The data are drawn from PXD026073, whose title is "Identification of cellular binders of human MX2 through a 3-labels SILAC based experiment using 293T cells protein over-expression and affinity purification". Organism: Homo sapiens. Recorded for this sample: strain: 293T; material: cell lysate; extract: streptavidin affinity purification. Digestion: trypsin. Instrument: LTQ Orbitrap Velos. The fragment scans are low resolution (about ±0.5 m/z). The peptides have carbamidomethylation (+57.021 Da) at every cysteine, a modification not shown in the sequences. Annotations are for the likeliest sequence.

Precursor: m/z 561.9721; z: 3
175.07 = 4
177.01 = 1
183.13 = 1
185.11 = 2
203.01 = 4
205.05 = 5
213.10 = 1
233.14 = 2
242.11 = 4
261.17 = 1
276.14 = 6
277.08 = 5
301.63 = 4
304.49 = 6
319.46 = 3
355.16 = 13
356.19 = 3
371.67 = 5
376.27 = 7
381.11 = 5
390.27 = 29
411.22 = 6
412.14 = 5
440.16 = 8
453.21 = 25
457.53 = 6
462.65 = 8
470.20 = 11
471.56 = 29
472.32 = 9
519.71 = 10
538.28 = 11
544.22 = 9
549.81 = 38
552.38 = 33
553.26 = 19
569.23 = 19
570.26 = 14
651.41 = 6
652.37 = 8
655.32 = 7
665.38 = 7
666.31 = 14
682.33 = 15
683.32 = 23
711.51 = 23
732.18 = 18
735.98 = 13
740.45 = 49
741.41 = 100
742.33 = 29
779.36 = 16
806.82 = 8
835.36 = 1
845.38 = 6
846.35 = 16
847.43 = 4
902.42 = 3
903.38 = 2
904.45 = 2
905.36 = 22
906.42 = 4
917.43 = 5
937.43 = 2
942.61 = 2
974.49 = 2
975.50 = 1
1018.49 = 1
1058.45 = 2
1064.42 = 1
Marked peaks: 242.11 y2 | 355.16 y3 | 655.32 y5 | 742.33 y6 | 371.67 y6++ | 905.36 y7 | 453.21 y7++ | 1018.49 y8 | 741.41 y12++ | 806.82 y13++ | 538.28 y13+++ | 203.01 b2 | 666.31 b6 | 779.36 b7 | 390.27 b7++ | 471.56 b8++ | 665.38 b11++ | 381.11 b7-H2O++ | 462.65 b8-H2O++ | 175.07 a2 | 356.19 y3 isotope | 906.42 y7 isotope
Peptide: AMSR[Label:13C(6)15N(4)]PILYSNWLSK[Label:13C(6)15N(2)] 99%
Molecular formula: C64[13C]12H120N14[15N]6O20S | Calculated monoisotopic mass: 1682.8933 Da | Cleavages seen: 8 of 13 | Species: Homo sapiens